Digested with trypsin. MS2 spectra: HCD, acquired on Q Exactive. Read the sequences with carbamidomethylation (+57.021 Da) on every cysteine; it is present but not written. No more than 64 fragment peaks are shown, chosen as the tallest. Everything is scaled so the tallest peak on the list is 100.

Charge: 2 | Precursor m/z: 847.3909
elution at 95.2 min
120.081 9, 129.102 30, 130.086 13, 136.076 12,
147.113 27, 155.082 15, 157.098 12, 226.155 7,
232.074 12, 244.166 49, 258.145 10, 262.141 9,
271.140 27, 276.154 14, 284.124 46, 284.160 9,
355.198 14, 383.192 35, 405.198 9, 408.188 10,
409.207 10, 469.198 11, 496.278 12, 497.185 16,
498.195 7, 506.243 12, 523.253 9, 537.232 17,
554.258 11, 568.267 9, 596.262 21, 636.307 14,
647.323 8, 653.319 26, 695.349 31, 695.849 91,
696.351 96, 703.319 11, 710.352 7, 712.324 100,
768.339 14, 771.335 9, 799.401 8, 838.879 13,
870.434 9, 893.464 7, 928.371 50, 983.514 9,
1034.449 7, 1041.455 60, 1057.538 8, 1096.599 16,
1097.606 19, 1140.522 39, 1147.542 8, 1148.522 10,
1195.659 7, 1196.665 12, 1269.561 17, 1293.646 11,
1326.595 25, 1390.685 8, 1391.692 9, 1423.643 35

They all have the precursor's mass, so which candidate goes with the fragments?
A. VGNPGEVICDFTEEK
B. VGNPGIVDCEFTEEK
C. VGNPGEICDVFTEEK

Selected: A, VGNPGEVICDFTEEK.

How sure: 0.99
Ions assigned:
- y1, 147.113
- y2, 276.154
- y3, 405.198
- y4, 506.243
- y6, 768.339
- y7, 928.371
- y9, 1140.522
- y10, 1269.561
- y11, 1326.595
- y12, 1423.643
- y12^2, 712.324
- b2, 157.098
- b3, 271.140
- b6, 554.258
- b7, 653.319
- b10, 1041.455
- y1-NH3, 130.086
- y2-H2O, 258.145
- y12-H2O^2, 703.319
- b5-NH3, 408.188
- b6-NH3, 537.232
- b7-NH3, 636.307
- a2, 129.102
- p-NH3^2, 838.879
- PG internal, 155.082
- PGE internal, 284.124
- PGEV internal, 383.192
- PGEVI internal, 496.278
- imm. F, 120.081